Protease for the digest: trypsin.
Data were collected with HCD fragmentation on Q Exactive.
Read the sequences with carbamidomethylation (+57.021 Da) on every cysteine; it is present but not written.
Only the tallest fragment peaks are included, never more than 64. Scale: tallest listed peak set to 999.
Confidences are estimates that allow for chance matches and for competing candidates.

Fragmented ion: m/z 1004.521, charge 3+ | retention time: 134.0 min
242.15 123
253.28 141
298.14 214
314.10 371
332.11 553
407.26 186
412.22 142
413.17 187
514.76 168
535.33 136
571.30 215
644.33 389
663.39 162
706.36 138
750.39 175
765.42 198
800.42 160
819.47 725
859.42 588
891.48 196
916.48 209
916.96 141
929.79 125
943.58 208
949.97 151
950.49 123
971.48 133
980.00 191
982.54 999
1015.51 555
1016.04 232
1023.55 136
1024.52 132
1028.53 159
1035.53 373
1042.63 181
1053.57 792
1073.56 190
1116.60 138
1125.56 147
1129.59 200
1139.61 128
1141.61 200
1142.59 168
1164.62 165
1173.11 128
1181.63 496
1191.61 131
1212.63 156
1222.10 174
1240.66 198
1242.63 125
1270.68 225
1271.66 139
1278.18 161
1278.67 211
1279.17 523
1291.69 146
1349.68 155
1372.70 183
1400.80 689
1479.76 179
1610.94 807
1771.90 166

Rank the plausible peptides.
DDTVPHLIHLVSTSSDLQAYGVQQLFK
ID confidence: 0.99

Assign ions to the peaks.
* 407.26 = y3
* 535.33 = y4
* 663.39 = y5
* 819.47 = y7
* 982.54 = y8
* 1053.57 = y9
* 1181.63 = y10
* 1771.90 = y16
* 332.11 = b3
* 1028.53 = b9
* 514.76 = b9++
* 1141.61 = b10
* 571.30 = b10++
* 1240.66 = b11
* 859.42 = b16++
* 980.00 = b18++
* 1015.51 = b19++
* 1125.56 = b21++
* 1164.62 = y10-NH3
* 1479.76 = y13-NH3
* 314.10 = b3-H2O
* 413.17 = b4-H2O
* 971.48 = b18-NH3++
* 242.15 = internal-LQ

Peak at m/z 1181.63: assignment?
Assignment for m/z 1181.63: y10, i.e. the last 10 residues (QAYGVQQLFK), charge 1+.

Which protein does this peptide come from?
Clathrin/coatomer adaptor adaptin-like N-terminal domain-containing protein (NEMVEDRAFT_v1g102295, A7S2T7), residues 435 to 461.

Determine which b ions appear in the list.
b3, b9, b10, b11, b16, b18, b19 and b21.

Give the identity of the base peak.
At m/z 982.54: y8, corresponding to the last 8 residues (YGVQQLFK), charge 1+.